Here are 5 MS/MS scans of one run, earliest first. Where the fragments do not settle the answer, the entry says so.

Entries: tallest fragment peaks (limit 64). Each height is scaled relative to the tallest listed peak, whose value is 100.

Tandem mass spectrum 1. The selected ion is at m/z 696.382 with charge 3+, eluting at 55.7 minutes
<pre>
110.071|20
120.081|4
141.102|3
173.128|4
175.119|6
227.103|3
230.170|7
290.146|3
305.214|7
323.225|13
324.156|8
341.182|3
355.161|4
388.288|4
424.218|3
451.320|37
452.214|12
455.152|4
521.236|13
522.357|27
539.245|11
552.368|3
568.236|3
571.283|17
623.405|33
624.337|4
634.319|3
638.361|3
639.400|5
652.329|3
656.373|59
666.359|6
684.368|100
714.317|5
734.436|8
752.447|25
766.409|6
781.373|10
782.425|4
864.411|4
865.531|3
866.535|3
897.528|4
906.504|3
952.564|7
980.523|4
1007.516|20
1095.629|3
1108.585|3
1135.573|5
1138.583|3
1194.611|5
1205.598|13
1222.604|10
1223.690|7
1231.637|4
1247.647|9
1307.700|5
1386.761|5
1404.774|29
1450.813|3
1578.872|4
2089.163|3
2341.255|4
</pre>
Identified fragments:
* 451.320 = y_1
* 522.357 = y_2
* 623.405 = y_3
* 752.447 = y_4
* 865.531 = y_5
* 952.564 = y_6
* 571.283 = b_5
* 684.368 = b_6
* 1007.516 = b_9
* 1135.573 = b_10
* 1222.604 = b_11
* 734.436 = y_4-H2O
* 666.359 = b_6-H2O
* 656.373 = a_6
* 1194.611 = a_11
* 227.103 = int PE
* 324.156 = int PPE
* 355.161 = int PEQ
* 452.214 = int PPEQ
* 539.245 = int PPEQS
* 652.329 = int PPEQSL
* 305.214 = whole tag
Candidate peptides:
* EREVGIPPEQSLETAK(+304.21) - 99%

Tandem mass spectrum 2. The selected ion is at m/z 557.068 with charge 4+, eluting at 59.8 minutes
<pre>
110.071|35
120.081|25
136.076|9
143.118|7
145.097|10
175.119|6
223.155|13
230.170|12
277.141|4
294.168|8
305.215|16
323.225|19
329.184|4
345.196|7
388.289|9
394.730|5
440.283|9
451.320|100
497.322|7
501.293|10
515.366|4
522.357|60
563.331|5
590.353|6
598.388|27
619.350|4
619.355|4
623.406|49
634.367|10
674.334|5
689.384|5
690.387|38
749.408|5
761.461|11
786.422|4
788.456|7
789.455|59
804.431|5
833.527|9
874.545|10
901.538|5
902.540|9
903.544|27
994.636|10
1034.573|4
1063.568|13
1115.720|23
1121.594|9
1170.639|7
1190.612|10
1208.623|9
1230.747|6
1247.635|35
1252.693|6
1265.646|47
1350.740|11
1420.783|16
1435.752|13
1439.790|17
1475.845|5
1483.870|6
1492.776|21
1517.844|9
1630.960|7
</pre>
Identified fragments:
* 451.320 = y_1
* 522.357 = y_2
* 623.406 = y_3
* 294.168 = b_2
* 689.384 = b_6
* 345.196 = b_6 2+
* 788.456 = b_7
* 394.730 = b_7 2+
* 901.538 = b_8
* 1420.783 = y_12-NH3
* 277.141 = b_2-NH3
* 329.184 = int GGLT
* 110.071 = immonium H
* 305.215 = whole tag
Candidate peptides:
* HRPQVAVIC(+57.02)GSGLGGLTAK(+304.21) - 90%

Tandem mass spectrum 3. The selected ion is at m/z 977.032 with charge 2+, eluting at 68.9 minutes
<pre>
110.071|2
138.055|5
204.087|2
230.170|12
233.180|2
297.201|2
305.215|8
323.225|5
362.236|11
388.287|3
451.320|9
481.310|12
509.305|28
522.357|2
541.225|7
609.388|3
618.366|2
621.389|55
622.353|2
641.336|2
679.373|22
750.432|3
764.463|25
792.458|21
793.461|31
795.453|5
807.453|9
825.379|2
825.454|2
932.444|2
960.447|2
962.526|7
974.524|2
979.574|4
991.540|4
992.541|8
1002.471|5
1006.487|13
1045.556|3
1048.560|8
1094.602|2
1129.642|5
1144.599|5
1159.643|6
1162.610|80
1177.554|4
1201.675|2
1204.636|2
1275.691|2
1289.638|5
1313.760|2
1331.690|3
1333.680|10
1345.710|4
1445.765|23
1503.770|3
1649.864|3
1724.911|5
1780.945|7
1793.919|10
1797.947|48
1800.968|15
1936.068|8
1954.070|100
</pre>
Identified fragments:
* 451.320 = y_1
* 621.389 = y_3
* 750.432 = y_4
* 807.453 = y_5
* 991.540 = y_7
* 1048.560 = y_8
* 362.236 = b_1
* 509.305 = b_2
* 622.353 = b_3
* 679.373 = b_4
* 792.458 = b_5
* 962.526 = b_7
* 481.310 = a_2
* 764.463 = a_5
* 541.225 = int P(+15.99)GPSGE
* 305.215 = whole tag
Candidate peptides:
* (+304.21)-GFP(+15.99)GLP(+15.99)GPSGEP(+15.99)GK(+304.21) - 75%

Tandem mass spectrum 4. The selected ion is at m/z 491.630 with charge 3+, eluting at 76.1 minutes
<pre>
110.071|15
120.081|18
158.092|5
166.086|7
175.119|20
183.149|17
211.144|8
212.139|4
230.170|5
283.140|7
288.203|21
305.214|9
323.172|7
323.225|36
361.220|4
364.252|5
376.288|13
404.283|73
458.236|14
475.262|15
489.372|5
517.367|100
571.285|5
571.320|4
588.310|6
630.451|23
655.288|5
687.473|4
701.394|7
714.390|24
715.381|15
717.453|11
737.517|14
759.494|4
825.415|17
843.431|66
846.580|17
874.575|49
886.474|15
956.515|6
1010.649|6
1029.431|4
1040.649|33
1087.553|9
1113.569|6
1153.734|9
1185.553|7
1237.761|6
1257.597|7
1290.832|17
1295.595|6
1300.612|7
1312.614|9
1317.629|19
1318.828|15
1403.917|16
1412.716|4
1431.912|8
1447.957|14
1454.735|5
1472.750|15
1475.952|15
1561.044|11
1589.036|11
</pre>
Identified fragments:
* 175.119 = y_1
* 361.220 = y_3
* 475.262 = y_4
* 714.390 = y_7
* 843.431 = y_8
* 956.515 = y_9
* 404.283 = b_1
* 517.367 = b_2
* 630.451 = b_3
* 759.494 = b_4
* 158.092 = y_1-NH3
* 458.236 = y_4-NH3
* 571.320 = y_5-NH3
* 825.415 = y_8-H2O
* 376.288 = a_1
* 489.372 = a_2
* 305.214 = whole tag
Candidate peptides:
* (+304.21)-VLIEGS(-18.01)INSVR - 85%

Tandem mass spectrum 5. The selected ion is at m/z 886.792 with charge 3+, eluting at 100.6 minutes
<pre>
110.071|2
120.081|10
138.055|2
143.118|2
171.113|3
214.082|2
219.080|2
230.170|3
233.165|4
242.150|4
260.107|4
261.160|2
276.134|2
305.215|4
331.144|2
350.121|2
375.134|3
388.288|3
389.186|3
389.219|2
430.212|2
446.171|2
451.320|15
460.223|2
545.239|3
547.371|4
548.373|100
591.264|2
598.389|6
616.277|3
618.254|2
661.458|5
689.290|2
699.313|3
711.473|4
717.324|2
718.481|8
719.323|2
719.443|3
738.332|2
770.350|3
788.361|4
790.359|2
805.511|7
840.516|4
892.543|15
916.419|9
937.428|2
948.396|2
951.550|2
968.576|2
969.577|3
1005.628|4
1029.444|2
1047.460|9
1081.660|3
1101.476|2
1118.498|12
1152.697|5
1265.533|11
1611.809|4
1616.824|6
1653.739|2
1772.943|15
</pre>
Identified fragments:
* 451.320 = y_1
* 548.373 = y_2
* 661.458 = y_3
* 718.481 = y_4
* 805.511 = y_5
* 892.543 = y_6
* 1005.628 = y_7
* 1152.697 = y_8
* 171.113 = b_2
* 430.212 = b_4
* 545.239 = b_5
* 616.277 = b_6
* 717.324 = b_7
* 788.361 = b_8
* 916.419 = b_9
* 1047.460 = b_10
* 1118.498 = b_11
* 1265.533 = b_12
* 1653.739 = b_15
* 699.313 = b_7-H2O
* 770.350 = b_8-H2O
* 1029.444 = b_10-H2O
* 1101.476 = b_11-NH3
* 143.118 = a_2
* 219.080 = int AM(+15.99)
* 233.165 = int FI-CO
* 242.150 = int LQ
* 260.107 = int MQ
* 261.160 = int FI
* 276.134 = int QF
* 331.144 = int AMQ
* 350.121 = int MAM(+15.99)
* 375.134 = int MQD
* 389.186 = int M(+15.99)LQ
* 389.219 = int LQF
* 446.171 = int AMQD
* 460.223 = int AM(+15.99)LQ
* 120.081 = immonium F
* 305.215 = whole tag
Candidate peptides:
* VAMQDATAQMAM(+15.99)LQFISSGLPK(+304.21) - 99%

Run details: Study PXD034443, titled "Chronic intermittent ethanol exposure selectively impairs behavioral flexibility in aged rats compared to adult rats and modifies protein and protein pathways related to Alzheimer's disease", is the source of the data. The sample was taken from Rattus norvegicus. Recorded for this sample: material: hippocampus; time: young adult (8 weeks old at start); tmt mix: ethanol gavage and water gavage rats; fraction: 7. The peptides result from digestion with trypsin. Note that the instrument was Q Exactive HF.